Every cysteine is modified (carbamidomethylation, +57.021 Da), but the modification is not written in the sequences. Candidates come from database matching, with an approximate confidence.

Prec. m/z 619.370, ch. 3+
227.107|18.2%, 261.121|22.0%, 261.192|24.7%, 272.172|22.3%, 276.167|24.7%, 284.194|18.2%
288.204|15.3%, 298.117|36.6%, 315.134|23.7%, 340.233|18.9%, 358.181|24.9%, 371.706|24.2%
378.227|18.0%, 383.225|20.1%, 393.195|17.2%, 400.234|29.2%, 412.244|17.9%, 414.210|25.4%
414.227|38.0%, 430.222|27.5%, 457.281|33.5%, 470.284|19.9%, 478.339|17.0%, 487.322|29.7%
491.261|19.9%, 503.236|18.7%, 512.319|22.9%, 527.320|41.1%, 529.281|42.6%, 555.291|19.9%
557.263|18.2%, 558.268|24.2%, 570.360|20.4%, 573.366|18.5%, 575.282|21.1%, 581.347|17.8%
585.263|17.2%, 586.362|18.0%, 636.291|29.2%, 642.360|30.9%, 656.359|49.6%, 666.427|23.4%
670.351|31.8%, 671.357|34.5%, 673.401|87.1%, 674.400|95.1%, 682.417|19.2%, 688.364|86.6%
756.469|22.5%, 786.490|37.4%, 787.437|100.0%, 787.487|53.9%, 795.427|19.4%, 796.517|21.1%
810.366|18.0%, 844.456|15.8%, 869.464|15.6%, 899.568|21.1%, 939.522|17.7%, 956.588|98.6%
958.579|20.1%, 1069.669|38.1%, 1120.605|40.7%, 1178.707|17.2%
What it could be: {"EGKPYLVLGLLWQVIK": "99%"}
PTMs: none | Calculated mass: 1855.0971 Da | Share of listed intensity explained: 35% | Organism: Mus musculus | Observed mass: 1855.088 Da
What each peak is:
487.322 y4
673.401 y5
786.490 y6
899.568 y7
956.588 y8
1069.669 y9
575.282 b5
688.364 b6
787.437 b7
470.284 y8-NH3++
557.263 b5-H2O
670.351 b6-H2O
939.522 b9-H2O
284.194 int. LGL
414.210 int. WQV
586.362 int. PYLVL

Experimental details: The sample comes from Mus musculus. Conditions of this sample: material: sperm from caudal epididymis; time: 8 weeks old; multiplexed genotypes: Tmem232 knockout and wild type. The protease used was trypsin. Mass spectrometer used: timsTOF Pro. The peak lists were processed by MaxQuant, which moves fragments of known charge to their 1+ m/z.